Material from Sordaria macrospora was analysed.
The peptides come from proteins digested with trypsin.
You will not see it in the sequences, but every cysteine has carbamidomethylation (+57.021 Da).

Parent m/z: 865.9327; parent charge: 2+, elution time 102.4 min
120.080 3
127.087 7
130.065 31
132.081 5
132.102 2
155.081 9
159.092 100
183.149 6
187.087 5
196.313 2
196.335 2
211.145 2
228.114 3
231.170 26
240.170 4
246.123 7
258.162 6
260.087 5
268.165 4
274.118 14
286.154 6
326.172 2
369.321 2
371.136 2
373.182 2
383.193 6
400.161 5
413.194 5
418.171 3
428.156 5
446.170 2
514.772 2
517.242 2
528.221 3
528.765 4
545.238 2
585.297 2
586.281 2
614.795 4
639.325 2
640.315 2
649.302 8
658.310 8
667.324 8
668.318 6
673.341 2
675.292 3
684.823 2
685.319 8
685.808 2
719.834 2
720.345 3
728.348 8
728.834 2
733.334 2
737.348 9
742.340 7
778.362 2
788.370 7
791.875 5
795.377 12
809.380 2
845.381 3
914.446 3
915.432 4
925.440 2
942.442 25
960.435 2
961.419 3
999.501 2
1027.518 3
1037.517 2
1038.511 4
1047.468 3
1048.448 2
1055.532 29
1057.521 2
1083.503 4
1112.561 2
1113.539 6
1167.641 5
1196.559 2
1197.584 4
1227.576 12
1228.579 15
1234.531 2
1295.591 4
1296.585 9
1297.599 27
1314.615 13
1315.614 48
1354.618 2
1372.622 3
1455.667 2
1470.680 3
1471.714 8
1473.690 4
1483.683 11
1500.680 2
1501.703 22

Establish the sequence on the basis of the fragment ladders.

A precursor at m/z 865.9327 with charge 2+ means a neutral mass of 1729.851 Da.

Beginning at a proton (1.007), read the b ions from the N-terminus:
b2 155.081: +154.074 = possibly G + P
b3 268.165: +113.084 = L/I
b4 383.193: +115.028 = D
b6 667.324: +284.131 = possibly F + H
b7 795.377: +128.053 = Q
b8 942.442: +147.065 = F
b9 1055.532: +113.090 = L/I
b10 1112.561: +57.029 = G
b11 1227.576: +115.015 = D
b12 1314.615: +87.039 = S
b13 1500.680: +186.065 = W
Spacing between the final b ion and MH+ minus water: 212.17 = possibly L/I + V

Partial sequence: <154.074>LD<284.131>QFLGDSW<212.17>. L is written for L/I.

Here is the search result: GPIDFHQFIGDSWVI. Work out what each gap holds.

GP accounts for the 154.074 gap (calc. 154.074).
FH accounts for the 284.131 gap (calc. 284.127).
VI accounts for the 212.17 gap (calc. 212.152).
Peptide mass: 1729.846 Da (calculated).

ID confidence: 99%
Fragment ions: y1 +I at 132.10, y2 +V at 231.17, b2 +GP at 155.08, b3 +I at 268.17, b4 +D at 383.19, b6 +FH at 667.32, b7 +Q at 795.38, b8 +F at 942.44, b9 +I at 1055.53, b10 +G at 1112.56, b11 +D at 1227.58, b12 +S at 1314.62, b13 +W at 1500.68, b6-H2O at 649.30, b9-H2O at 1037.52, b9-NH3 at 1038.51, b12-H2O at 1296.59, b12-NH3 at 1297.60, b13-NH3++ at 742.34, b14-NH3++ at 791.88, a2 at 127.09, a3 at 240.17, a6 at 639.33, a8 at 914.45, internal PI-CO at 183.15, internal PI at 211.15, internal SW-CO at 246.12, internal WV-CO at 258.16, internal GDS at 260.09, internal SW at 274.12, internal WV at 286.15, internal PID at 326.17, internal DFH at 400.16, internal FHQ at 413.19, internal GDSW at 446.17, internal DFHQ at 528.22, Imm-F at 120.08, Imm-W at 159.09, b11 13C at 1228.58